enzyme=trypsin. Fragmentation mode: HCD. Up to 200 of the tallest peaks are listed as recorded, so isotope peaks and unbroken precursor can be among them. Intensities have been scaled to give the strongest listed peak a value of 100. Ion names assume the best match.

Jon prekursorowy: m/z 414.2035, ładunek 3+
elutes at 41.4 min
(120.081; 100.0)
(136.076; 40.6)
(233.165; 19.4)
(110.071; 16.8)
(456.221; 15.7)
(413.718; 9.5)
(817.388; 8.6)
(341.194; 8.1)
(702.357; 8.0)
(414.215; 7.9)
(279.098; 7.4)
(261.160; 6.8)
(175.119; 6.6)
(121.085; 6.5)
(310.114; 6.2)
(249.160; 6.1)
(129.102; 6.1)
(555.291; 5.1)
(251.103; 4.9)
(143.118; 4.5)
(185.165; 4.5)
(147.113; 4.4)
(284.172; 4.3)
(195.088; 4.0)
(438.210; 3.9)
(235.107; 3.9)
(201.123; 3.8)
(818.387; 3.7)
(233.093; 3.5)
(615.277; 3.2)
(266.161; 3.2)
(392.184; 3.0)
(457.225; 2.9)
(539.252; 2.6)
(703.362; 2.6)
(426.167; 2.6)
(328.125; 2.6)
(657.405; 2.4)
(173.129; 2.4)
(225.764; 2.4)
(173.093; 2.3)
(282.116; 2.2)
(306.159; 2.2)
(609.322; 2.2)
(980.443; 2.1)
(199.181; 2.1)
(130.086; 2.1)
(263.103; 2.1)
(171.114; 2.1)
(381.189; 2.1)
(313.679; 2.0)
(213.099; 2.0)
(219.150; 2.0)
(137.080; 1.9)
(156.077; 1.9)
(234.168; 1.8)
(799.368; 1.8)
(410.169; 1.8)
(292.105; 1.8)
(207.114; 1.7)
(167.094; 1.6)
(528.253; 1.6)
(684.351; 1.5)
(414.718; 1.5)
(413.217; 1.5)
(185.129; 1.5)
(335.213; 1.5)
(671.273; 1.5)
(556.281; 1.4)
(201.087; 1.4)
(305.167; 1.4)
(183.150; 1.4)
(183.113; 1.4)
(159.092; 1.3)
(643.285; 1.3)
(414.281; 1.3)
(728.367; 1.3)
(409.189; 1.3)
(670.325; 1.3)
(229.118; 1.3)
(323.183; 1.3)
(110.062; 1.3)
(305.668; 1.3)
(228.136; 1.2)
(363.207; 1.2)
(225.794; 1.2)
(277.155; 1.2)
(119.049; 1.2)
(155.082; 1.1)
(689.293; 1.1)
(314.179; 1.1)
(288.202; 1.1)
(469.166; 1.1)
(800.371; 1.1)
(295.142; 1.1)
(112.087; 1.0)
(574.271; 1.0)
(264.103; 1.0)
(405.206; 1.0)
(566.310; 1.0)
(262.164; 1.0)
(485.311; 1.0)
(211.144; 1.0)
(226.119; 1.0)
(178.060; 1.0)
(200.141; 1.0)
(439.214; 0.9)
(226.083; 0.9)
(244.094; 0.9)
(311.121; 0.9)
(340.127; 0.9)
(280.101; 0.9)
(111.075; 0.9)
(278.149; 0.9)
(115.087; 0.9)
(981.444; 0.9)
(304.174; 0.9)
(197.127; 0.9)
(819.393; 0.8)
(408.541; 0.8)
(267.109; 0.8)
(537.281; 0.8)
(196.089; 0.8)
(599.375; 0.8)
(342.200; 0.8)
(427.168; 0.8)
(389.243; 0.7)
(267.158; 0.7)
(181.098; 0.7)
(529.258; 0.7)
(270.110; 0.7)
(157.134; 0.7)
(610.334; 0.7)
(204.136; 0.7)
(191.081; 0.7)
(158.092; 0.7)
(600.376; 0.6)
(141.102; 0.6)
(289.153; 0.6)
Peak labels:
| m/z | ion |
|---|---|
| 110.071 | imm(H) |
| 111.075 | imm(H) isotope |
| 120.081 | imm(F) |
| 121.085 | imm(F) isotope |
| 129.102 | y1-H2O |
| 130.086 | y1-NH3 |
| 136.076 | imm(Y) |
| 137.080 | imm(Y) isotope |
| 147.113 | y1 |
| 167.094 | internal GH-CO |
| 195.088 | internal GH |
| 196.089 | internal GH isotope |
| 233.165 | a2 |
| 234.168 | a2 isotope |
| 235.107 | internal DF-CO |
| 249.160 | internal LY-CO |
| 251.103 | internal YD-CO |
| 261.160 | b2 |
| 262.164 | b2 isotope |
| 263.103 | internal DF |
| 266.161 | y2-H2O |
| 277.155 | internal LY |
| 278.149 | y5++ |
| 279.098 | internal YD |
| 280.101 | internal YD isotope |
| 284.172 | y2 |
| 310.114 | internal DGH |
| 311.121 | internal DGH isotope |
| 323.183 | y3-H2O |
| 341.194 | y3 |
| 342.200 | y3 isotope |
| 392.184 | internal LYD |
| 426.167 | internal YDF |
| 427.168 | internal YDF isotope |
| 438.210 | y4-H2O |
| 439.214 | y4-H2O isotope |
| 456.221 | y4 |
| 457.225 | y4 isotope |
| 537.281 | y5-H2O |
| 539.252 | b4 |
| 555.291 | y5 |
| 684.351 | y6-H2O |
| 702.357 | y6 |
| 703.362 | y6 isotope |
| 799.368 | y7-H2O |
| 800.371 | y7-H2O isotope |
| 817.388 | y7 |
| 818.387 | y7 isotope |
| 819.393 | y7 2nd isotope |
| 980.443 | y8 |
| 981.444 | y8 isotope |
Interpretation: FLYDFVDGHK
Probability correct: 0.99
Modifications: none
Explained intensity: 69%
Backbone bonds with an ion: 8 of 9
Precursor neutral mass: 1239.589 Da